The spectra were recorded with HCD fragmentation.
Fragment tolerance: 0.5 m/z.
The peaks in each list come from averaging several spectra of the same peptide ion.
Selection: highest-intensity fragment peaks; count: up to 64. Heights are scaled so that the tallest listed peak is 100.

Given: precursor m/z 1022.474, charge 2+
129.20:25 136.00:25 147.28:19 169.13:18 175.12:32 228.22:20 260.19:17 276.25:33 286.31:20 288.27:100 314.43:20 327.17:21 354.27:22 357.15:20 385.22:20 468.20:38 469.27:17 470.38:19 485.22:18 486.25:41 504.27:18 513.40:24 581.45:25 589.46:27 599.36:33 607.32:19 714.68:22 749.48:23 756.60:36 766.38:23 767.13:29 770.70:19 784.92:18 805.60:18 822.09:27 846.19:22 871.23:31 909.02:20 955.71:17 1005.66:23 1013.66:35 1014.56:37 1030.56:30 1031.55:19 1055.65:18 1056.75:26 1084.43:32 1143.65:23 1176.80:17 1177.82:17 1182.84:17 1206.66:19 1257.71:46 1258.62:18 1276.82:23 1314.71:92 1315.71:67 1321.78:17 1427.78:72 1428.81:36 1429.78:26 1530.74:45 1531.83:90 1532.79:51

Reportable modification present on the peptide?
Yes. Present: carbamidomethylation on C11.

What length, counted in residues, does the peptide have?
Residue count: 18.

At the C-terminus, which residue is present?
Arginine [R].

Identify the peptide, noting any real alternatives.
1) EDSATILGNLC(+57.02)NHSEDIR (99%)

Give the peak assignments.
y1: 175.12
y2: 288.27
y6: 756.60
y8: 1030.56
y9: 1143.65
y10: 1257.71
y11: 1314.71
y12: 1427.78
y12++: 714.68
b5: 504.27
b10: 1014.56
b4-H2O: 385.22
b5-H2O: 486.25
b6-H2O: 599.36
a6: 589.46
p-H2O++: 1013.66
y8 isotope: 1031.55
y10 isotope: 1258.62
y11 isotope: 1315.71
y12 isotope: 1428.81

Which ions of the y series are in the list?
y1, y2, y6, y8, y9, y10, y11 and y12.

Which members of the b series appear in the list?
b5 and b10.

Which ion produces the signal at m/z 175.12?
Identity of m/z 175.12: y1 - the last residue (R), charge 1+.

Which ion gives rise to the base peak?
m/z 288.27 is labelled y2, which refers to the last 2 residues (IR), charge 1+.